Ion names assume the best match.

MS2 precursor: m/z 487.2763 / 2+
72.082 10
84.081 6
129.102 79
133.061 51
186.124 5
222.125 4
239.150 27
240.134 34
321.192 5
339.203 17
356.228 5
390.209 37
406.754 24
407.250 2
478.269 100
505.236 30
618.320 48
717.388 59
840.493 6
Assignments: 390.21 y4, 505.24 y5, 618.32 y6, 717.39 y7, 356.23 b3, 239.15 b2-H2O, 240.13 b2-NH3, 339.20 b3-NH3, 478.27 precursor-H2O^2, 72.08 Imm-V, 84.08 Imm-K-NH3
Suggested sequence: QKVLDTGGR (99%)
Theoretical neutral mass: 972.5352 Da
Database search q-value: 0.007
Precursor neutral mass: 972.538 Da

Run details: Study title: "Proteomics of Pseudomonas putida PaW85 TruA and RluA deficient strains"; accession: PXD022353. Organism of origin: Pseudomonas putida KT2440. Experimental condition: strain: PaW85 (KT2440 isogenic); material: whole cells; genotype: truA deletion; medium: M9 glucose + casamino acids; time: mid-log phase. Digested with trypsin. The instrument was LTQ Orbitrap XL.